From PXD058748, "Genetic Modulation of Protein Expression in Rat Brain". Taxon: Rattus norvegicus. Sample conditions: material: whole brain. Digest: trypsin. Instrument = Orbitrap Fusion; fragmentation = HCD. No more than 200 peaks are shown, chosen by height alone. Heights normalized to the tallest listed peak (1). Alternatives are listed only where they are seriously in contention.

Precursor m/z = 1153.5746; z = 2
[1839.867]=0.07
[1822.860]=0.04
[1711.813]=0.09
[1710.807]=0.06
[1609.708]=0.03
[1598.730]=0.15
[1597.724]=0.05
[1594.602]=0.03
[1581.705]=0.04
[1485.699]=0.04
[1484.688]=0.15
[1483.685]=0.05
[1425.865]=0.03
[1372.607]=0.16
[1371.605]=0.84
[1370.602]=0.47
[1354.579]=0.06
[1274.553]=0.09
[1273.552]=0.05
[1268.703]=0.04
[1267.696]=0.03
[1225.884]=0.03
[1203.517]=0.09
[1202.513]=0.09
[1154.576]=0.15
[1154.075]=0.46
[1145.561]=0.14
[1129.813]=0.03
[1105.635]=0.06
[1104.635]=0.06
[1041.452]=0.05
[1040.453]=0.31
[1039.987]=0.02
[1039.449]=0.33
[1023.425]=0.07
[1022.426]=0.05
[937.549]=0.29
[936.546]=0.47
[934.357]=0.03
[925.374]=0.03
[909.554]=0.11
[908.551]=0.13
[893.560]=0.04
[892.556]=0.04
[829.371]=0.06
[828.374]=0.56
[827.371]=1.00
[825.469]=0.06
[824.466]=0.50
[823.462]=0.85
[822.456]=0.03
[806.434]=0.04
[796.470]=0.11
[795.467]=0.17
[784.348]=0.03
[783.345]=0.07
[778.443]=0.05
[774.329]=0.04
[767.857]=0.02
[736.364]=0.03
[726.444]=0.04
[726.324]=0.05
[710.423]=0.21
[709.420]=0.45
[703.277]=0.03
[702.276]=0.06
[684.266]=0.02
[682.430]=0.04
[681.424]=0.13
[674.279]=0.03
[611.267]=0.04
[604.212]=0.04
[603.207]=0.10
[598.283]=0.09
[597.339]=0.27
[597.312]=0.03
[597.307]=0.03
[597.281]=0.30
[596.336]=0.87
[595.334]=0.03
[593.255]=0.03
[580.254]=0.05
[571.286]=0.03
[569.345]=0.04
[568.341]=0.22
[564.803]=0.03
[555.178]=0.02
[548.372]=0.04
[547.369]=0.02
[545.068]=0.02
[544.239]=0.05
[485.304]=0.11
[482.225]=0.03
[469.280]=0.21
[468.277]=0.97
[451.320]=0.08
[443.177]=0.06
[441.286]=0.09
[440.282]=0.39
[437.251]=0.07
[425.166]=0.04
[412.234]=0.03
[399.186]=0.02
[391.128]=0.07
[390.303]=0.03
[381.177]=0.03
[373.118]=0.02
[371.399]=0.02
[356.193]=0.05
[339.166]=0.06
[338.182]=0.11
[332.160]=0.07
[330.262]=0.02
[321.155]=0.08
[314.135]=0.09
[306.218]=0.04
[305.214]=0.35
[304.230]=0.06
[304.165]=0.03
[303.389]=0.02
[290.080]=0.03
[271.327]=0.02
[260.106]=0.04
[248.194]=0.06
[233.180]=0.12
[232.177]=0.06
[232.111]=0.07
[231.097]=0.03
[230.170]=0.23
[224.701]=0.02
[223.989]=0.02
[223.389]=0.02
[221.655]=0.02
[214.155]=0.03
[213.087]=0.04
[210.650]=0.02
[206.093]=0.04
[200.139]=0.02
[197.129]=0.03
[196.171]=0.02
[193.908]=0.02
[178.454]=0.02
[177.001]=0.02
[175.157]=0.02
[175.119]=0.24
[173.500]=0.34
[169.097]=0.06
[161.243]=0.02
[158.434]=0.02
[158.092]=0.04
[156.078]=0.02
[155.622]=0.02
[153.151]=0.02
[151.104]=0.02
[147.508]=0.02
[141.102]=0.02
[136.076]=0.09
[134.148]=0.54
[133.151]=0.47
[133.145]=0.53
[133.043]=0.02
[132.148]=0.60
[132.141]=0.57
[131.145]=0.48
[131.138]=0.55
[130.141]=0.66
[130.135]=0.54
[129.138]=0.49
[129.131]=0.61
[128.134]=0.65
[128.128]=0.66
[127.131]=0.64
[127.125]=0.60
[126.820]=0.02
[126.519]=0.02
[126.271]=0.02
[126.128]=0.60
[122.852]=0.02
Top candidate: [TMTpro]-YQLNLPAYPDTEC[Carbamidomethyl]VYR (prob. 0.99)
PTMs: a TMTpro tag on the N-terminus and carbamidomethylation on C13; Calculated mass: 2305.1374 Da; Precursor mass error: -1.2 ppm; Intensity explained: 79%; Bond coverage: 14 of 15; Order taken from the database: P9-D10
Peak assignments:
175.12: y1
338.18: y2
437.25: y3
597.28: y4
726.32: y5
827.37: y6
1039.45: y8
1202.51: y9
1273.55: y10
1370.60: y11
1483.69: y12
1597.72: y13
1710.81: y14
468.28: b1
596.34: b2
709.42: b3
823.46: b4
936.55: b5
1104.64: b7
1267.70: b8
158.09: y1-17
321.16: y2-17
580.25: y4-17
925.37: y7-17
1022.43: y8-17
806.43: b4-17
440.28: a1
568.34: a2
681.42: a3
795.47: a4
908.55: a5
141.10: int PA-28
169.10: int PA
213.09: int PD
231.10: int TE
232.11: int C[Carbamidomethyl]V-28
260.11: int C[Carbamidomethyl]V
290.08: int EC[Carbamidomethyl]
314.14: int PDT
332.16: int PAY
356.19: int QLN
373.12: int TEC[Carbamidomethyl]-18
391.13: int TEC[Carbamidomethyl]
443.18: int PDTE
544.24: int PAYPD
603.21: int PDTEC[Carbamidomethyl]
702.28: int PDTEC[Carbamidomethyl]V
133.04: C(cam) immonium
136.08: Y immonium
305.21: whole tag
126.13: reporter ion
127.13: reporter ion
127.13: reporter ion
128.13: reporter ion
128.13: reporter ion
129.13: reporter ion
129.14: reporter ion
130.14: reporter ion
130.14: reporter ion
131.14: reporter ion
131.15: reporter ion
132.14: reporter ion
132.15: reporter ion
133.15: reporter ion
133.15: reporter ion
134.15: reporter ion
306.22: whole tag 13C
441.29: a1 13C
469.28: b1 13C
569.35: a2 13C
604.21: int PDTEC[Carbamidomethyl] 13C
682.43: a3 13C
703.28: int PDTEC[Carbamidomethyl]V 13C
710.42: b3 13C
796.47: a4 13C
824.47: b4 13C
825.47: b4 13C2
828.37: y6 13C
829.37: y6 13C2
909.55: a5 13C
937.55: b5 13C
1040.45: y8 13C
1041.45: y8 13C2
1105.64: b7 13C
1203.52: y9 13C
1268.70: b8 13C
1711.81: y14 13C